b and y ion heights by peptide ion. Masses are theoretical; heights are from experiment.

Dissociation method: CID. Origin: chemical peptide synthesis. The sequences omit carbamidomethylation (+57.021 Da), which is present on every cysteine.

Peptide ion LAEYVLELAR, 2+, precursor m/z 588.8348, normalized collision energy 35
175.119	4	y1+
185.128	12	b2+
246.156	18	y2+
301.187	2	y5++
314.171	13	b3+
350.721	2	y6++
359.240	30	y3+
432.253	4	y7++
477.234	26	b4+
488.283	69	y4+
496.774	18	y8++
532.293	27	y9++
576.303	45	b5+
601.367	100	y5+
689.387	35	b6+
700.435	45	y6+
818.429	23	b7+
863.499	48	y7+
931.513	26	b8+
992.541	45	y8+
1002.551	14	b9+
1063.578	6	y9+

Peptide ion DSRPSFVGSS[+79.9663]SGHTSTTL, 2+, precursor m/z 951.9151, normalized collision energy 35
359.167	6	b3+
659.336	2	y6+
690.321	6	b6+
691.280	4	b13++
716.357	2	y7+
724.309	1	y14++
741.804	2	b14++
785.320	4	b15++
789.389	10	b7+
803.389	4	y8+
835.844	2	b16++
846.410	9	b8+
850.886	3	y16++
886.368	7	b17++
894.402	100	y17++
933.442	21	b9+
1100.441	1	b10+
1114.441	4	y11+
1213.510	3	y12+
1381.553	3	b13+
1447.610	2	y14+
1544.663	7	y15+

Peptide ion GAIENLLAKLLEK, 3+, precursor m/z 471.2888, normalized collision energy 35
242.150	2	b3+
276.155	2	y2+
371.193	1	b4+
389.239	2	y3+
455.771	2	b9++
502.324	3	y4+
521.337	7	y9++
585.858	34	y10++
642.400	100	y11++

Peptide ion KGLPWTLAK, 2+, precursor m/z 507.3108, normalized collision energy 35
147.113	4	y1+
186.124	10	b2+
198.634	1	b4++
218.150	7	y2+
299.208	16	b3+
331.234	5	y3+
342.197	1	b6++
358.211	6	y6++
396.261	2	b4+
398.739	5	b7++
414.753	4	y7++
432.282	7	y4+
434.258	1	b8++
443.263	2	y8++
582.340	4	b5+
618.361	6	y5+
683.388	6	b6+
715.414	100	y6+
796.472	15	b7+
828.498	15	y7+
867.509	29	b8+
885.519	99	y8+

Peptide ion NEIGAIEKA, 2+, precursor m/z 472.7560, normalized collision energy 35
218.150	10	y2+
244.093	50	b2+
347.193	10	y3+
351.213	3	y7++
357.177	52	b3+
414.198	8	b4+
415.735	3	y8++
428.232	43	b8++
460.277	13	y4+
485.235	7	b5+
531.314	6	y5+
588.335	90	y6+
598.320	9	b6+
701.419	100	y7+
727.362	43	b7+
855.457	2	b8+

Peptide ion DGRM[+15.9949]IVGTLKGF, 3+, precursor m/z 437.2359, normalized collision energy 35
166.086	5	y1+
283.171	2	y5++
295.142	16	b5++
311.682	4	y6++
344.676	100	b6++
351.203	2	y3+
361.216	5	y7++
373.187	6	b7++
423.711	6	b8++
464.287	7	y4+
476.192	4	b4+
544.300	2	b10++
565.334	8	y5+
572.811	2	b11++
589.276	25	b5+
622.356	70	y6+
688.345	7	b6+
721.424	4	y7+

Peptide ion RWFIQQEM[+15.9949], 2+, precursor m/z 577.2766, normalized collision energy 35
166.053	8	y1+
295.096	13	y2+
343.188	14	b2+
366.203	1	b5++
423.154	34	y3+
430.232	5	b6++
490.256	31	b3+
494.754	22	b7++
551.213	65	y4+
603.340	100	b4+
664.297	19	y5+
731.399	78	b5+
811.365	19	y6+
859.457	48	b6+
988.500	65	b7+

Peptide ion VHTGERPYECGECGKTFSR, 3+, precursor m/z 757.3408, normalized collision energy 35
237.135	7	b2+
319.685	1	y5++
338.182	2	b3+
428.211	4	y7++
510.267	3	y4+
521.243	2	y9++
524.246	1	b5+
601.258	8	y10++
615.272	2	b10++
638.362	1	y5+
665.779	3	y11++
680.347	2	b6+
695.383	6	y6+
708.304	5	b12++
747.311	12	y12++
788.319	2	b13++
795.837	3	y13++
816.830	1	b14++
855.414	4	y7+
873.888	3	y14++
880.878	2	b15++
931.401	1	b16++
938.409	2	y15++
940.464	2	b8+
966.920	32	y16++
1017.444	100	y17++
1041.478	2	y9+
1048.452	2	b18++
1069.506	3	b9+
1085.973	2	y18++
1201.509	2	y10+

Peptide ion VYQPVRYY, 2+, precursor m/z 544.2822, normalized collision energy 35
182.081	6	y1+
263.139	19	b2+
345.145	6	y2+
391.198	38	b3+
413.216	17	y6++
453.745	8	b7++
494.748	5	y7++
501.246	11	y3+
587.319	4	b5+
600.314	1	y4+
697.367	100	y5+
743.420	5	b6+
825.425	25	y6+
906.483	7	b7+

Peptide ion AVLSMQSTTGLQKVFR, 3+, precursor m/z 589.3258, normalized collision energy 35
171.113	2	b2+
284.197	4	b3+
371.229	4	b4+
395.750	2	y6++
424.261	2	y7++
474.785	2	y8++
502.269	3	b5+
525.309	3	y9++
549.351	1	y4+
568.825	11	y10++
630.328	2	b6+
632.854	14	y11++
698.374	15	y12++
717.360	2	b7+
741.890	50	y13++
790.493	6	y6+
798.432	100	y14++
818.408	2	b8+